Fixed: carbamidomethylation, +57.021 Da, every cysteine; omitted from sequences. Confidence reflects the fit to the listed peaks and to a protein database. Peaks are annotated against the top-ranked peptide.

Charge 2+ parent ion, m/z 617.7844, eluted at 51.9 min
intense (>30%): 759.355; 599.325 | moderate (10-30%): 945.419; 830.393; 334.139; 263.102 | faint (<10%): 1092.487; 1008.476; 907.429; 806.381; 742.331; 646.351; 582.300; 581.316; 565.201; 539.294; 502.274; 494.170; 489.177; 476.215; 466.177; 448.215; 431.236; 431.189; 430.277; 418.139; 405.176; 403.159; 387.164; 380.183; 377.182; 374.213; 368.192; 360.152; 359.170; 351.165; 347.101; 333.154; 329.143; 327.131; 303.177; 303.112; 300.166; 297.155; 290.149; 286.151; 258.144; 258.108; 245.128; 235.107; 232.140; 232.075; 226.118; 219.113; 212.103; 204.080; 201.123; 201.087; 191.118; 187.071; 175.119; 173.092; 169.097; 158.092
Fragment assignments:
* 175.119 = y1
* 232.140 = y2
* 303.177 = y3
* 374.213 = y4
* 431.236 = y5
* 502.274 = y6
* 599.325 = y7
* 300.166 = y7++
* 759.355 = y8
* 380.183 = y8++
* 830.393 = y9
* 945.419 = y10
* 1092.487 = y11
* 290.149 = b3
* 405.176 = b4
* 476.215 = b5
* 158.092 = y1-NH3
* 286.151 = y3-NH3
* 582.300 = y7-NH3
* 742.331 = y8-NH3
* 387.164 = b4-H2O
* 377.182 = a4
* 448.215 = a5
* 169.097 = internal PA
* 187.071 = internal DA
* 191.118 = internal AF-CO
* 204.080 = internal AC-CO
* 219.113 = internal AF
* 226.118 = internal PAG
* 232.075 = internal AC
* 235.107 = internal FD-CO
* 263.102 = internal FD
* 297.155 = internal PAGA
* 334.139 = internal AFD
* 347.101 = internal DAC
* 368.192 = internal PAGAA
* 494.170 = internal FDAC
Leading candidate: AAFDACPAGAAGR
Estimated confidence: 0.99
Mods: only the fixed ones
Chemical formula: C51H79N17O17S
Precursor error: -1.5 ppm
Intensity explained: 82%
Source protein: 5-formyltetrahydrofolate cyclo-ligase (SPO2954, Q5LP94)
Protein positions: 21-33
Organism: Ruegeria pomeroyi
Order not shown by the fragments: none

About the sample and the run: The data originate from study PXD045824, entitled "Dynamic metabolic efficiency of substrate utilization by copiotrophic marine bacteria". Species in the dataset: Alteromonas macleodii and Ruegeria pomeroyi DSS-3. Sample conditions: strain: DSS-3; material: cells; medium: acetate. Protease used: trypsin. Instrument: Orbitrap Fusion.